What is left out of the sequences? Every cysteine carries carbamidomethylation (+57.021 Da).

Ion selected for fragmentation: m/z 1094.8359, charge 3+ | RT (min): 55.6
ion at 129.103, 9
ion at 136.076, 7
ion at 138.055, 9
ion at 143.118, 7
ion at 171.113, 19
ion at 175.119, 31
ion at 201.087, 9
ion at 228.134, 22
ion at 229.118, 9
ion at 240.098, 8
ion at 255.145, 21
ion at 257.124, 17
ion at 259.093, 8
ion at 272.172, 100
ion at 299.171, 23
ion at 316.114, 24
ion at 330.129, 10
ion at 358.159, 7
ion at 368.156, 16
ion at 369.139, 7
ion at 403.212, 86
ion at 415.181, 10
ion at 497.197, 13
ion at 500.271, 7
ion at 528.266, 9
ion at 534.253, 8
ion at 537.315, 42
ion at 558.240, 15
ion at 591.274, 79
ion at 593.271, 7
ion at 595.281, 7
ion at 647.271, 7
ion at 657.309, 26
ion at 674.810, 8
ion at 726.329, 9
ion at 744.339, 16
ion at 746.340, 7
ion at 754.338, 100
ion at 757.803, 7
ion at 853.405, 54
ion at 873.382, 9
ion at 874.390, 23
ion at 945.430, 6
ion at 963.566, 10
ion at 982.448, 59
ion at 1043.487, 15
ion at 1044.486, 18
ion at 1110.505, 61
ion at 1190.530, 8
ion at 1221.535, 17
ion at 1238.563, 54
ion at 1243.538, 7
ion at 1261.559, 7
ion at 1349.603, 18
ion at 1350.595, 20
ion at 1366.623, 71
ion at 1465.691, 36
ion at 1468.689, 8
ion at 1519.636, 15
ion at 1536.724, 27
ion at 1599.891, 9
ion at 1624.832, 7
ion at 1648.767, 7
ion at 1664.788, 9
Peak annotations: {"175.119": "y1", "272.172": "y2", "403.212": "y3", "534.253": "y4", "591.274": "y5", "754.338": "y6", "853.405": "y7", "982.448": "y8", "1110.505": "y9", "1238.563": "y10", "1366.623": "y11", "1465.691": "y12", "1536.724": "y13", "1664.788": "y14", "171.113": "b2", "415.181": "b4", "528.266": "b5", "657.309": "b6", "744.339": "b7", "873.382": "b8", "1043.487": "b10", "1190.530": "b11", "1261.559": "b12", "1519.636": "b14", "255.145": "y2-NH3", "1221.535": "y10-NH3", "1349.603": "y11-NH3", "674.810": "y11-H2O(2+)", "726.329": "b7-H2O", "143.118": "a2", "500.271": "a5", "201.087": "int AE", "228.134": "int VQ", "229.118": "int DL", "257.124": "int QQ", "259.093": "int EE", "299.171": "int VQA", "316.114": "int AED", "330.129": "int AEE", "358.159": "int EDL", "136.076": "imm Y", "1044.486": "b10 13C", "1350.595": "y11-NH3 13C"}
Call: VAEDLESEGLM[+15.9949]AEEVQAVQQQEVYGMMPR
Confidence: 0.99
Not ruled out: none in contention
Modifications: oxidation on M11
Chemical formula: C137H220N36O51S3
Theoretical neutral mass: 3281.4890 Da
Mass error: -1.0 ppm
From protein: Spectrin alpha chain, non-erythrocytic 1 (SPTAN1, Q13813)
Neutral mass: 3281.486 Da
Residues whose order the peaks leave open: V1-A2, E3-D4, G9-L10

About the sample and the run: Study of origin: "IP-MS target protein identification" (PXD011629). Recorded for this sample: material: SDS-PAGE gel band of immunoprecipitate; treatment: immunoprecipitation with monoclonal antibody; extract: antibody pull-down, in-gel digest. Proteins were digested with trypsin. Fragmentation type: HCD.